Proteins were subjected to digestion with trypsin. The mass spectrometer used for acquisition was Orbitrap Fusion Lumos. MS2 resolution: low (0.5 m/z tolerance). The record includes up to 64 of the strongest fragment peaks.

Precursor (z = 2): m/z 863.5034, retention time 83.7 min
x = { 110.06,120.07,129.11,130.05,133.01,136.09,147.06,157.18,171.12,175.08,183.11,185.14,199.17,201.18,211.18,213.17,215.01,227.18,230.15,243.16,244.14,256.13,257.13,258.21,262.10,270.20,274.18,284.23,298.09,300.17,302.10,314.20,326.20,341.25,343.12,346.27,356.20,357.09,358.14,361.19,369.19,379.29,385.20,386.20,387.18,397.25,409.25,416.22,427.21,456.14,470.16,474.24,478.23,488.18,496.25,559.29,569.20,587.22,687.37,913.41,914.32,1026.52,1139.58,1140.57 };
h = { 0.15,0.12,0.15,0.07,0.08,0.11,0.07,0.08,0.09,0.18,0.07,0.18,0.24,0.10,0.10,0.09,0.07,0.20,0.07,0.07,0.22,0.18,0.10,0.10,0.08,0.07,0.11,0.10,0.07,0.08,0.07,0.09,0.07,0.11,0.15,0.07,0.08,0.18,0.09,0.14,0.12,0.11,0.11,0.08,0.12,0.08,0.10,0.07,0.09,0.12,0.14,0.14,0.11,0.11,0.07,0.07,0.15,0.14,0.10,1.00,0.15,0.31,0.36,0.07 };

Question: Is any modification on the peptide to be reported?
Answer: Yes, this peptide has carbamidomethylation on C3.

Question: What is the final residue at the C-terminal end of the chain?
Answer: That is arginine (R).

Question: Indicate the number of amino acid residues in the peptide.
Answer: Residues: 16.

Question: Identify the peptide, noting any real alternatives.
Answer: IIC(+57.02)TVLLPEASAGLLR, probability 99%

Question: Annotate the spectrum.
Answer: 157.18 (y1-H2O) | 175.08 (y1) | 199.17 (a2) | 227.18 (b2) | 270.20 (y2-H2O) | 369.19 (b3-H2O) | 387.18 (b3) | 470.16 (b4-H2O) | 488.18 (b4) | 559.29 (a5) | 569.20 (b5-H2O) | 587.22 (b5) | 687.37 (y7) | 913.41 (y9) | 914.32 (y9 iso1) | 1026.52 (y10) | 1139.58 (y11) | 1140.57 (y11 iso1)

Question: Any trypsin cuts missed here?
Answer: It has none.

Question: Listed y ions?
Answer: y1, y7, y9, y10 and y11.

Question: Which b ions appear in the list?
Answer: b2, b3, b4 and b5.

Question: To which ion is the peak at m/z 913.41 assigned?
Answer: mz=913.41; ion=y9; description=the last 9 residues (PEASAGLLR), charge 1+